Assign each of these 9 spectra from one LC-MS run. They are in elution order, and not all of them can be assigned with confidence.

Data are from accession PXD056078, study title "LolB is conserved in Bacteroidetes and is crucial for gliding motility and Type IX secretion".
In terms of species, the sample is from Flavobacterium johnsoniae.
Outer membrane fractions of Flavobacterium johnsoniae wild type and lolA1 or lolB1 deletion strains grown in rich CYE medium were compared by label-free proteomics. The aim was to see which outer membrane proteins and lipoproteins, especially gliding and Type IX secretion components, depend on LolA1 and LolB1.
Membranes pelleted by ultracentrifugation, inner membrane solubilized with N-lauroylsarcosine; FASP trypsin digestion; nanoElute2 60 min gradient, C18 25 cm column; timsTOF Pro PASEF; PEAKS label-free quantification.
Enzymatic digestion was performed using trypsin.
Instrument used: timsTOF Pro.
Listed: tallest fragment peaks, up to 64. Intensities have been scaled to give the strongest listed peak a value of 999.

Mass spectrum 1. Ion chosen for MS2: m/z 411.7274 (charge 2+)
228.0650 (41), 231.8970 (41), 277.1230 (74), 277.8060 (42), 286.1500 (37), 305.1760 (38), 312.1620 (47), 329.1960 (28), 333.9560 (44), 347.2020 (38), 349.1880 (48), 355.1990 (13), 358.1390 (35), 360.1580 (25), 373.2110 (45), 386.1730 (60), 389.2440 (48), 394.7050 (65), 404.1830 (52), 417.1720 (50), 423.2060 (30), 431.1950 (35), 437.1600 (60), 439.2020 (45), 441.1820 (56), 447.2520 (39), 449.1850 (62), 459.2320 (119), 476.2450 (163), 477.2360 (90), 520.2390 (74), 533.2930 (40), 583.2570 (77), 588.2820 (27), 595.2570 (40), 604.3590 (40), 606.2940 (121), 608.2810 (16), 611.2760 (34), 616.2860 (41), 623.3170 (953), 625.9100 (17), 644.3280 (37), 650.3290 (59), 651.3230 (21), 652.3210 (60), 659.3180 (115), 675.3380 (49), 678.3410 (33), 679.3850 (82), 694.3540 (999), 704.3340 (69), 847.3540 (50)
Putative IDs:
1) KAFETAR (prob. 99%)
Theoretical neutral mass: 821.4396 Da
Protein match: UDP-N-acetylglucosamine diphosphorylase/glucosamine-1-phosphate N-acetyltransferase (SAMN05444388_10389, A0A1M5KII4)
Ions assigned: y5 2+ at 312.1620; b3-H2O at 329.1960; y5-NH3 at 606.2940; y5 at 623.3170; y6 at 694.3540

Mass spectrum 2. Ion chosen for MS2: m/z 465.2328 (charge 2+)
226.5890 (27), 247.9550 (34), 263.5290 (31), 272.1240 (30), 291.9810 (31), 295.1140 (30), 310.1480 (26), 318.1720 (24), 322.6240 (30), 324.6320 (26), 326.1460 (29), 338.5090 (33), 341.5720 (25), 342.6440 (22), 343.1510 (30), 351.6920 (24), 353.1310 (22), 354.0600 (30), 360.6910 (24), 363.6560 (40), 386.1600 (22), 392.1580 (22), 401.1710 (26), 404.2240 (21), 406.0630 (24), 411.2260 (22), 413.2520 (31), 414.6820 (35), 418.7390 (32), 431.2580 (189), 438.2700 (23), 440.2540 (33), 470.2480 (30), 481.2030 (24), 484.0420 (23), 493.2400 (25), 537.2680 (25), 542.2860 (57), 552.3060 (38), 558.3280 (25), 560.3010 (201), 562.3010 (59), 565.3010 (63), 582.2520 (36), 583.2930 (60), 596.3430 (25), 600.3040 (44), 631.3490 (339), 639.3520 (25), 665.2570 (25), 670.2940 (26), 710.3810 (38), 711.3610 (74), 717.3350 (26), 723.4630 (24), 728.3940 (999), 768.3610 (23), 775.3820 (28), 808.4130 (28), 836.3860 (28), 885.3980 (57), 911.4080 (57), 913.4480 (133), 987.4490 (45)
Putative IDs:
1) SNPAELGNK (prob. 90%)
Theoretical neutral mass: 928.4614 Da
Protein match: Arginine--tRNA ligase (argS, A5FND6)
Ions assigned: y3 at 318.1720; y4-H2O at 413.2520; y4 at 431.2580; b5-H2O at 481.2030; y5-H2O at 542.2860; y5 at 560.3010; y6 at 631.3490; y7-H2O at 710.3810; y7-NH3 at 711.3610; y7 at 728.3940

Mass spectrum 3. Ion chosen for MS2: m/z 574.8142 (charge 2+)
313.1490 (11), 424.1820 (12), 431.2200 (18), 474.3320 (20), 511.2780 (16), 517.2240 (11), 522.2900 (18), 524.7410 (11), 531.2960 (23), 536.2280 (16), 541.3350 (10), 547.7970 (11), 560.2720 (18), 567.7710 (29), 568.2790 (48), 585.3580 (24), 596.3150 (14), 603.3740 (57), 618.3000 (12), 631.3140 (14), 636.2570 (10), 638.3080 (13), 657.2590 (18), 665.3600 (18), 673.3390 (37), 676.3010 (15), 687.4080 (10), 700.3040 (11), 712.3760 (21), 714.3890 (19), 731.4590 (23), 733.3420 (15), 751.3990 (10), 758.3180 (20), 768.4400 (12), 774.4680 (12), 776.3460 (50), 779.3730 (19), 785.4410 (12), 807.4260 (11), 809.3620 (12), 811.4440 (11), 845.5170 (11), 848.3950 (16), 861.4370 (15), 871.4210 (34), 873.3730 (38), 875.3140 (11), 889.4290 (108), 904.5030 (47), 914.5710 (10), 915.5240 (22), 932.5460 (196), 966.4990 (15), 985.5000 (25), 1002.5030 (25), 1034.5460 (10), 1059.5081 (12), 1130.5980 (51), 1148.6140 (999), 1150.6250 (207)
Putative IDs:
1) SESNKETILK (prob. 99%)
Theoretical neutral mass: 1147.6085 Da
Protein match: Phosphate ABC transporter substrate-binding protein, PhoT family (SAMN05444388_1118, A0A1M7ESP7)
Ions assigned: y4 at 474.3320; y9-H2O 2+ at 522.2900; y9 2+ at 531.2960; y5-H2O at 585.3580; y5 at 603.3740; y6 at 731.4590; b7 at 776.3460; y7 at 845.5170; a8 at 861.4370; b8-H2O at 871.4210; b8 at 889.4290; y8-NH3 at 915.5240; y8 at 932.5460; b9-NH3 at 985.5000; b9 at 1002.5030; parent at 1148.6140

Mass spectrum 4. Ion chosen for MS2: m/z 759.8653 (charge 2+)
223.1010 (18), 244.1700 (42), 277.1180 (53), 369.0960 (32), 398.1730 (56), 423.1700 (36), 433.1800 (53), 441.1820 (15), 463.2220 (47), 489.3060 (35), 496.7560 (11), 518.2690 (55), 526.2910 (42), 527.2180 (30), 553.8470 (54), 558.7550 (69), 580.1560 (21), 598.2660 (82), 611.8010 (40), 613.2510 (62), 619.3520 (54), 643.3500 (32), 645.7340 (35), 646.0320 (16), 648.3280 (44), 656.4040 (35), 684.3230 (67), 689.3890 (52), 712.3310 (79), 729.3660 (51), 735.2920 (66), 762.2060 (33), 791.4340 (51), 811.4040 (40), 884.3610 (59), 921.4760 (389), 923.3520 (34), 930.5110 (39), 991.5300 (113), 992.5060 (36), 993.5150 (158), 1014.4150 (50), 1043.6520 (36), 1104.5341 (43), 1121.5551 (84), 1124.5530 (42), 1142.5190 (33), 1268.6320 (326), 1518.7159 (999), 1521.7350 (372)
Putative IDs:
1) SYFEAMTAEDKVK (prob. 99%)
Theoretical neutral mass: 1517.7072 Da
Protein match: Mannonate dehydratase (uxuA, A5FC71)
Ions assigned: b3 at 398.1730; int(EAMT) at 433.1800; y4 at 489.3060; y9 2+ at 496.7560; b4 at 527.2180; y6 at 689.3890; y8 at 921.4760; y9 at 992.5060; y10-NH3 at 1104.5341; y10 at 1121.5551; y11 at 1268.6320; parent at 1518.7159

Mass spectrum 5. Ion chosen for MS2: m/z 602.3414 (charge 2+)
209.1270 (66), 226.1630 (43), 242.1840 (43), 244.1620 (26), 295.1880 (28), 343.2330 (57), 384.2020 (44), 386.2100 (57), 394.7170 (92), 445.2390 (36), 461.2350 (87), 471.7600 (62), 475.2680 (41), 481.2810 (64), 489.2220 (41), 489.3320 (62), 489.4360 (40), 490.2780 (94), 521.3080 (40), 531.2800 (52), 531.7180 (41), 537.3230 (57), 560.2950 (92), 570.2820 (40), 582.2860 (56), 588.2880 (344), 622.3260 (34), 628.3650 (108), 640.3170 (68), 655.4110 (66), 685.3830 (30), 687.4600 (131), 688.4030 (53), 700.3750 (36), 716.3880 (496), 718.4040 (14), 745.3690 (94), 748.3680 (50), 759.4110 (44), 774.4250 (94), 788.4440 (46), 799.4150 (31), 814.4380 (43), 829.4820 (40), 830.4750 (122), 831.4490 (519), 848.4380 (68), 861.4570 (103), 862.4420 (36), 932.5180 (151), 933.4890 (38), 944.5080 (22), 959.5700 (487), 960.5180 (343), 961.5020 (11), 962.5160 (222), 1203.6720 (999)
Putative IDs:
1) MLKGFFHVPK (prob. 90%)
Theoretical neutral mass: 1202.6634 Da
Ions assigned: y2 at 244.1620; y3 at 343.2330; int(FHV) at 384.2020; b8-H2O 2+ at 471.7600; int(GFFH) at 489.2220; b5-NH3 at 560.2950; y6 at 774.4250; y7-NH3 at 814.4380; y7 at 831.4490; b7 at 861.4570; a8 at 932.5180; b8 at 960.5180; parent at 1203.6720

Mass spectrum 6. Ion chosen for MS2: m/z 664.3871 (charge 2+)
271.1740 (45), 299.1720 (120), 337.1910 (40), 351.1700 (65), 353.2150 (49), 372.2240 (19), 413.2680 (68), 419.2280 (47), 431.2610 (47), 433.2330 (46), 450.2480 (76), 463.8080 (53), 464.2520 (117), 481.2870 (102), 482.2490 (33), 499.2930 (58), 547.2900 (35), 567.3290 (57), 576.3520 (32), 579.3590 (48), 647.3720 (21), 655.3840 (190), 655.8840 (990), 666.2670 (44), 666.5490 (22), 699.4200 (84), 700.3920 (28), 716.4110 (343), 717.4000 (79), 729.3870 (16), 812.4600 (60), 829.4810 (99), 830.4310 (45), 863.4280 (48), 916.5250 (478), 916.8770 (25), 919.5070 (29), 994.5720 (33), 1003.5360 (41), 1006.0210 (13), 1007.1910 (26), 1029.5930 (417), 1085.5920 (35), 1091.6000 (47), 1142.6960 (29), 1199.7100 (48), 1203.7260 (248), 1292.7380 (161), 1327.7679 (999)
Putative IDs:
1) QGLLSINGLKER (prob. 99%)
Theoretical neutral mass: 1326.7619 Da
Protein match: Lon protease (lon, A5FG89)
Ions assigned: a3 at 271.1740; b3 at 299.1720; y8-NH3 2+ at 450.2480; b5 at 499.2930; parent-H2O 2+ at 655.3840; parent-NH3 2+ at 655.8840; y6 at 716.4110; y7-NH3 at 812.4600; y7 at 829.4810; y8 at 916.5250; y9 at 1029.5930; y10 at 1142.6960; y11 at 1199.7100; parent at 1327.7679

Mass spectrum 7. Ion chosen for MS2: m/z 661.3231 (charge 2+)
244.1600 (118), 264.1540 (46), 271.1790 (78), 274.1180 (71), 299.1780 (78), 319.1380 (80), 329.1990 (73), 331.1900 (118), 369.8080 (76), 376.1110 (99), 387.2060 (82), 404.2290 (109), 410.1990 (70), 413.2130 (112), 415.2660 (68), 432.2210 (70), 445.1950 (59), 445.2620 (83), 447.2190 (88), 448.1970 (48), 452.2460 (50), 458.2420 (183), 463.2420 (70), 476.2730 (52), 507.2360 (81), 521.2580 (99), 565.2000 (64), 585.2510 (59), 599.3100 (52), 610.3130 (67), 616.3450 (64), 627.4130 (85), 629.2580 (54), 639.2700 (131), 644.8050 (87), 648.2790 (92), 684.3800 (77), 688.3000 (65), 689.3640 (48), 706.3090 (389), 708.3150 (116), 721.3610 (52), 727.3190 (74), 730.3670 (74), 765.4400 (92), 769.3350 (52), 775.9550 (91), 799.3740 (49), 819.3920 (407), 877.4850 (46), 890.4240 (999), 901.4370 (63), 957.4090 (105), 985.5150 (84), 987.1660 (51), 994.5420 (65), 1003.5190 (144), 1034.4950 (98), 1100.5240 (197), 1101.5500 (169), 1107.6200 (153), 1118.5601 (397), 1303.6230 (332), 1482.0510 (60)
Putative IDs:
1) GFNLAIEDMSPK (prob. 90%)
Theoretical neutral mass: 1320.6384 Da
Ions assigned: b3 at 319.1380; a4 at 404.2290; y7 2+ at 410.1990; b4 at 432.2210; b6-NH3 at 599.3100; b6 at 616.3450; y6-H2O at 688.3000; y6 at 706.3090; y7 at 819.3920; y8 at 890.4240; y9-H2O at 985.5150; y9 at 1003.5190; y10-NH3 at 1100.5240

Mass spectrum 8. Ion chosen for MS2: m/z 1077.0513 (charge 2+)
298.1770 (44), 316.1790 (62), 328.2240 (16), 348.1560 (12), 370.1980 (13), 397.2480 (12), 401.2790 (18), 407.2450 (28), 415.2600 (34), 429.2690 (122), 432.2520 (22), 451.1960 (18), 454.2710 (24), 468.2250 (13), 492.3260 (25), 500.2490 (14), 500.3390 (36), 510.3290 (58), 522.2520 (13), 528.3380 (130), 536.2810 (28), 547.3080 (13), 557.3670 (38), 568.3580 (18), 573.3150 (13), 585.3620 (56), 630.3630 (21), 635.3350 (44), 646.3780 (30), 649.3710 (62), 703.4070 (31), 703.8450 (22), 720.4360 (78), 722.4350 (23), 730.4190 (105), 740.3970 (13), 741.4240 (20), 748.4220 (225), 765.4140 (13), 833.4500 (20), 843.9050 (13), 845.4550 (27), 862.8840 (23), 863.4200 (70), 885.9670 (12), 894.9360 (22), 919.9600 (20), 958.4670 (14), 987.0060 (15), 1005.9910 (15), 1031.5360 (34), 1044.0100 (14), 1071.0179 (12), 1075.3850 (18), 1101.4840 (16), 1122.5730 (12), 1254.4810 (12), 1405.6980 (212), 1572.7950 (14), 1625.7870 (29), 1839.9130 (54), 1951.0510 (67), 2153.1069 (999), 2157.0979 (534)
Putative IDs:
1) TTLIVGYPGETQEDFEILK (prob. 90%)
Theoretical neutral mass: 2152.0940 Da
Protein match: Ribosomal protein uS12 methylthiotransferase RimO (rimO, A5FA30)
Ions assigned: b3-H2O at 298.1770; int(TLI) at 328.2240; a4 at 401.2790; b4 at 429.2690; b5-H2O at 510.3290; b5 at 528.3380; a6 at 557.3670; b6 at 585.3620; b7-H2O at 730.4190; b7 at 748.4220; b10 at 1031.5360; y9 at 1122.5730; y12 at 1405.6980; y14 at 1625.7870; parent at 2153.1069

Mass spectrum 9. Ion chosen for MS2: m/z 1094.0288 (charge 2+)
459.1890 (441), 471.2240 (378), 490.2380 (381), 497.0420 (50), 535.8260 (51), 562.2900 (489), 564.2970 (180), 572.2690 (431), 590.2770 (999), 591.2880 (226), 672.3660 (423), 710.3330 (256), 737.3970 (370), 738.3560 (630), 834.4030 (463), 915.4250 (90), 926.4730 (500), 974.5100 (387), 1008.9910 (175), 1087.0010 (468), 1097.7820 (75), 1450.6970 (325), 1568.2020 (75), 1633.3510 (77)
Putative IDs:
1) EFEALFPYEINENPFAEK (prob. 60%)
Ions assigned: b4-H2O at 459.1890; a5 at 562.2900; b5-H2O at 572.2690; b5 at 590.2770; b7 at 834.4030; y12 at 1450.6970